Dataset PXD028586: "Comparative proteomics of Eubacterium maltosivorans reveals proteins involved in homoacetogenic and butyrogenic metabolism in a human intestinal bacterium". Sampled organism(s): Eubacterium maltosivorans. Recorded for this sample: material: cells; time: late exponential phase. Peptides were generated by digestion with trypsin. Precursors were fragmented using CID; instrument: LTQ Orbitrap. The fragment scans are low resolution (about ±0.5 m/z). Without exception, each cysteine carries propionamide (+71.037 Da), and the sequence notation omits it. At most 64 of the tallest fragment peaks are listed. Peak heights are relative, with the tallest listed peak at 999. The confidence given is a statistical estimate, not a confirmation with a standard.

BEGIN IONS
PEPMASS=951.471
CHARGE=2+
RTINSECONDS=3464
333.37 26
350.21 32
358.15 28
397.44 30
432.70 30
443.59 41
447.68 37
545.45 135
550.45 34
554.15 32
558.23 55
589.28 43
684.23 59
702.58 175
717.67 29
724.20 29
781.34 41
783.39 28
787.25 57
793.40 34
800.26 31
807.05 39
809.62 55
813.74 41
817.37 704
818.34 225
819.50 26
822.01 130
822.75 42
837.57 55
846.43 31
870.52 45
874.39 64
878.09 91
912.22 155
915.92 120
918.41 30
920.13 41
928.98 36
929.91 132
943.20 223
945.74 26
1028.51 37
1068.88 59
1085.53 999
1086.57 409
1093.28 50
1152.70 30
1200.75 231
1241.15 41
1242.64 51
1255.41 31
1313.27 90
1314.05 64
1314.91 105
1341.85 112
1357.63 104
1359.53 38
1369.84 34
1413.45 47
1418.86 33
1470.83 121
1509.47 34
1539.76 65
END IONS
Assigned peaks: 545.45 y4 | 874.39 y7 | 1085.53 y9 | 1200.75 y10 | 822.01 y14++ | 589.28 b5 | 702.58 b6 | 817.37 b7 | 1028.51 b9 | 1242.64 b11 | 1357.63 b12 | 1470.83 b13 | 818.34 b7 isotope | 1086.57 y9 isotope
ID: MQSNKIDPNTLDLQER 99%
Modifications: none; Formula: C78H132N24O29S; Explained intensity: 56%; Backbone bonds with an ion: 8 of 15; Protein: Small ribosomal subunit protein uS5 (rpsE, A0A4P9CAI4); Protein positions: 1-16; Taxon: Eubacterium maltosivorans; Stretches of unproven order: M1-Q2, S3-K5, P8-N9, T10-L11, Q14-R16